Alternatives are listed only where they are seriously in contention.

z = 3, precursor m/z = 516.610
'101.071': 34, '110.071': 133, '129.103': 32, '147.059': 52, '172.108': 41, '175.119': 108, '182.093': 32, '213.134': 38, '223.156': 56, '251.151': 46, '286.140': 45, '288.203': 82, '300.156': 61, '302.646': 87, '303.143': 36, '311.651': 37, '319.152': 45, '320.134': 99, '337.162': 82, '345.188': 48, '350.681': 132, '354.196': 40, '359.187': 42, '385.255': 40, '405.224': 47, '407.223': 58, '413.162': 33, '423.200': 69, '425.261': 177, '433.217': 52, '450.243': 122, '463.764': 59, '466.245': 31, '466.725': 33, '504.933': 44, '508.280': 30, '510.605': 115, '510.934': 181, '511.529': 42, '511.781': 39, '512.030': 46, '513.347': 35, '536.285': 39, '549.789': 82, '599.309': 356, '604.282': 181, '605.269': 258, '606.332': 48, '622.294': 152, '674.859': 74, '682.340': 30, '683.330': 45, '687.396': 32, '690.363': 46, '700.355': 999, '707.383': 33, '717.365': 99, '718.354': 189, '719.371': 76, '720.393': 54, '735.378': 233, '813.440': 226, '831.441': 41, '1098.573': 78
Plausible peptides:
1. QAHIGDIITC[Propionamide]HIR [0.90]
Monoisotopic mass: 1546.8038 Da | Intensity explained: 86% | Bond coverage: 10 of 12 | Protein's organism: Akkermansia muciniphila | Measured neutral mass: 1546.808 Da | Order taken from the database: Q1-A2, G5-D6
Annotation:
* 175.119 = y_1
* 288.203 = y_2
* 425.261 = y_3
* 213.134 = y_3^2+
* 599.309 = y_4
* 300.156 = y_4^2+
* 700.355 = y_5
* 350.681 = y_5^2+
* 813.440 = y_6
* 407.223 = y_6^2+
* 463.764 = y_7^2+
* 1098.573 = y_9
* 549.789 = y_9^2+
* 606.332 = y_10^2+
* 674.859 = y_11^2+
* 337.162 = b_3
* 450.243 = b_4
* 622.294 = b_6
* 311.651 = b_6^2+
* 735.378 = b_7
* 682.340 = y_5-H2O
* 683.330 = y_5-NH3
* 182.093 = b_2-H2O
* 319.152 = b_3-H2O
* 320.134 = b_3-NH3
* 433.217 = b_4-NH3
* 604.282 = b_6-H2O
* 605.269 = b_6-NH3
* 302.646 = b_6-H2O^2+
* 717.365 = b_7-H2O
* 718.354 = b_7-NH3
* 359.187 = b_7-H2O^2+
* 831.441 = b_8-NH3
* 101.071 = a_1
* 172.108 = a_2
* 707.383 = a_7
* 510.605 = prec-H2O^3+
* 510.934 = prec-NH3^3+
* 223.156 = internal-HI-CO
* 251.151 = internal-HI
* 286.140 = internal-IGD
* 413.162 = internal-TC[Propionamide]H
* 423.200 = internal-HIGD
* 110.071 = imm H

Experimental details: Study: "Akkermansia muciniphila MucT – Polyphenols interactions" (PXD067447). Sampled organism(s): Akkermansia muciniphila ATCC BAA-835. Protease for the digest: trypsin. Acquisition details: instrument Orbitrap Exploris 480, fragmentation HCD.